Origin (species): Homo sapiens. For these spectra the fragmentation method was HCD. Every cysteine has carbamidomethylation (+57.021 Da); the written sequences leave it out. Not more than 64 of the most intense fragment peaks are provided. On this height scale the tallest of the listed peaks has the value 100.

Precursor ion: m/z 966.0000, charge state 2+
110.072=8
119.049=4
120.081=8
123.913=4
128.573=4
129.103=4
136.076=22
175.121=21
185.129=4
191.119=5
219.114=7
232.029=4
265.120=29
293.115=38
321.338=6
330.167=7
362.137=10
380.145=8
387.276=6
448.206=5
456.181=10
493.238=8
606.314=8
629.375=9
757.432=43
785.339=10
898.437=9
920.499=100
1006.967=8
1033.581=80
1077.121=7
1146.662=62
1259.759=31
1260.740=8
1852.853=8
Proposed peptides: {"YEYSELLLYQNQVLR": "90%"}
Modifications: none
Formula: C89H135N21O27
Monoisotopic mass: 1929.9836 Da
Explained intensity: 82%
From protein: N-alpha-acetyltransferase 15, NatA auxiliary subunit (NAA15, Q9BXJ9)
Residues: 187-201
Taxon: Homo sapiens
Measured neutral mass: 1929.985 Da
Fragment annotation:
immonium Y: 136.076
y1+: 175.121
a2+: 265.120
b2+: 293.115
internal SEL: 330.167
internal EYS-H2O: 362.137
internal EYS: 380.145
y3+: 387.276
b3+: 456.181
y5+: 629.375
y6+: 757.432
b6+: 785.339
b7+: 898.437
y7+: 920.499
y8+: 1033.581
y9+: 1146.662
y10+: 1259.759